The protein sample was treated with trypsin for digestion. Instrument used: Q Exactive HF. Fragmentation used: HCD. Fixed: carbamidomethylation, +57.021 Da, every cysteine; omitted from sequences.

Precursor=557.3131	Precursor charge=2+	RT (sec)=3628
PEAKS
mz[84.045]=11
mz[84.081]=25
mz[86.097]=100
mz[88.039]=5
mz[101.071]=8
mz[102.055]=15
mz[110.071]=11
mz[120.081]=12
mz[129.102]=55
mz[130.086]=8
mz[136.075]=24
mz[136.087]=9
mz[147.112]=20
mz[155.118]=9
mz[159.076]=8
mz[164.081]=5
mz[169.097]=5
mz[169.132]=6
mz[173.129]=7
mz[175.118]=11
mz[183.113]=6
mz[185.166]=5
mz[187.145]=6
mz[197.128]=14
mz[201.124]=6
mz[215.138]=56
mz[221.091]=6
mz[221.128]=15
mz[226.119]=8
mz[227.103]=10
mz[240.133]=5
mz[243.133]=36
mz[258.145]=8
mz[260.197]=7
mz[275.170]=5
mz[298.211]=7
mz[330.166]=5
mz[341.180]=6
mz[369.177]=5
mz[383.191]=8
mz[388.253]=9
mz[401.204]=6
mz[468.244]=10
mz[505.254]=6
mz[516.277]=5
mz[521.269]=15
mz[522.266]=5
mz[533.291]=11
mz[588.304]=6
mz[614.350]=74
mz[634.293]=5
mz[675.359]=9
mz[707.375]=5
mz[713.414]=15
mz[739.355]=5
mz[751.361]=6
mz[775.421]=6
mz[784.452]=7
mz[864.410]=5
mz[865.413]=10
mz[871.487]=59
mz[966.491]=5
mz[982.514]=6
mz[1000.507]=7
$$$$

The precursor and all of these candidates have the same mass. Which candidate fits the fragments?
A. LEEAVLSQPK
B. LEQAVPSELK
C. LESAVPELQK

Candidate C, LESAVPELQK. Totals of matched b and y ions: 3 for A, 4 for B and 10 for C.

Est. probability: 99%
Fragment matches: y(1) at 147.112 | y(2) at 275.170 | y(3) at 388.253 | y(5) at 614.350 | y(6) at 713.414 | y(7) at 784.452 | y(8) at 871.487 | b(2) at 243.133 | b(3) at 330.166 | b(4) at 401.204 | y(1)-H2O at 129.102 | y(1)-NH3 at 130.086 | y(2)-NH3 at 258.145 | y(9)-H2O at 982.514 | b(4)-H2O at 383.191 | a(2) at 215.138 | internal SA at 159.076 | internal VP-CO at 169.132 | internal VP at 197.128 | internal PE at 227.103 | internal PELQ at 468.244 | immonium E-H2O at 84.045 | immonium K-NH3 at 84.081 | immonium L/I at 86.097 | immonium Q at 101.071 | immonium E at 102.055